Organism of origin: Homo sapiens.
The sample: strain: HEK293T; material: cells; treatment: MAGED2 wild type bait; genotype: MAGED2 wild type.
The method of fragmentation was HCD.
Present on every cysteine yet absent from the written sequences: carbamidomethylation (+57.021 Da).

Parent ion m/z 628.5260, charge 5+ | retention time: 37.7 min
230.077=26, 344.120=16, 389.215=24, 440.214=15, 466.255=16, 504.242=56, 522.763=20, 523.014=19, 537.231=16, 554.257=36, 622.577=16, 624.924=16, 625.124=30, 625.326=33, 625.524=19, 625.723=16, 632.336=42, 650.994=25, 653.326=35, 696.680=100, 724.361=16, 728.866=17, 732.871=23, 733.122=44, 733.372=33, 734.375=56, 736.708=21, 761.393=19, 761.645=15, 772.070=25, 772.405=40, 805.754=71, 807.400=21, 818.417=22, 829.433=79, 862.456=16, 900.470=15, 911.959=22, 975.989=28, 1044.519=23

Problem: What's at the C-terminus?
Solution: R (arginine).

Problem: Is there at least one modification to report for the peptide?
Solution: No reportable modification.

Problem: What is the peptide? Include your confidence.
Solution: PLNDNVATLLHQSSDRFVAELWKDVDR (0.99)

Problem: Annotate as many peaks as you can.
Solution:
m/z 389.215: y3
m/z 504.242: y4
m/z 632.336: y5
m/z 818.417: y6
m/z 466.255: y7^2
m/z 911.959: y15^2
m/z 975.989: y16^2
m/z 650.994: y16^3
m/z 1044.519: y17^2
m/z 696.680: y17^3
m/z 734.375: y18^3
m/z 772.070: y19^3
m/z 805.754: y20^3
m/z 829.433: y21^3
m/z 862.456: y22^3
m/z 900.470: y23^3
m/z 440.214: b4
m/z 554.257: b5
m/z 653.326: b6
m/z 724.361: b7
m/z 736.708: b20^3
m/z 537.231: b5-NH3
m/z 807.400: b8-H2O
m/z 624.924: prec-H2O^5
m/z 625.124: prec-NH3^5
m/z 230.077: internal ND
m/z 344.120: internal NDN
m/z 625.326: prec-NH3^5+i
m/z 625.524: prec-NH3^5+2i
m/z 625.723: prec-NH3^5+3i
m/z 772.405: y19^3+i